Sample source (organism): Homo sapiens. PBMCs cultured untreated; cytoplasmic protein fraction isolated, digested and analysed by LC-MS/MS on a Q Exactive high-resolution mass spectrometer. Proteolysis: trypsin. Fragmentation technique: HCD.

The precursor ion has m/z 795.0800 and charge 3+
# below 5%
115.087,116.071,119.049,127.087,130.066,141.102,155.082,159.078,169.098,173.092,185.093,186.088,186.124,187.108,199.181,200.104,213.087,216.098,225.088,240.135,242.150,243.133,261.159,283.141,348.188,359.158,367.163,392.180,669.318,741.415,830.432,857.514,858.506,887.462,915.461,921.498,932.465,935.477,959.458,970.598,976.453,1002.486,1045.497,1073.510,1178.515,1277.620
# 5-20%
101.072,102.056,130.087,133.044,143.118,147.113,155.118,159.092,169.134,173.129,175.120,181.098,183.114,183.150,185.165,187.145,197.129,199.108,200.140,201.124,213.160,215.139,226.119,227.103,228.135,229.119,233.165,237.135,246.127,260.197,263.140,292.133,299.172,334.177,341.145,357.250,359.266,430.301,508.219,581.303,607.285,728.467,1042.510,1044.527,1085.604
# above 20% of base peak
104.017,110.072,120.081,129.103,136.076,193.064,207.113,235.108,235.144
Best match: YVETQAKENAYDLEANLAVLK selected as M+1 (90%)
Molecular formula: C106H168N26O36
Calculated monoisotopic mass: 2381.2115 Da
Share of listed intensity explained: 36%
Cleavages seen: 9 of 20
Source protein: Eukaryotic translation initiation factor 3 subunit K (EIF3K, Q9UBQ5)
Protein positions: 32-52
Taxon: Homo sapiens
Measured neutral mass: 2382.218 Da (M+1 peak)
Marked peaks:
  136.076 imm Y
  129.103 y1-18
  235.144 a2
  147.113 y1
  263.140 b2
  260.197 y2
  130.087 y1-17
  101.072 imm Q
  102.056 imm E
  359.266 y3
  728.467 y7
  341.145 int. ETQ-18
  299.172 int. ANL
  430.301 y4
  970.598 y9
  392.180 b3
  857.514 y8
  1045.497 b9-18
  359.158 int. ETQ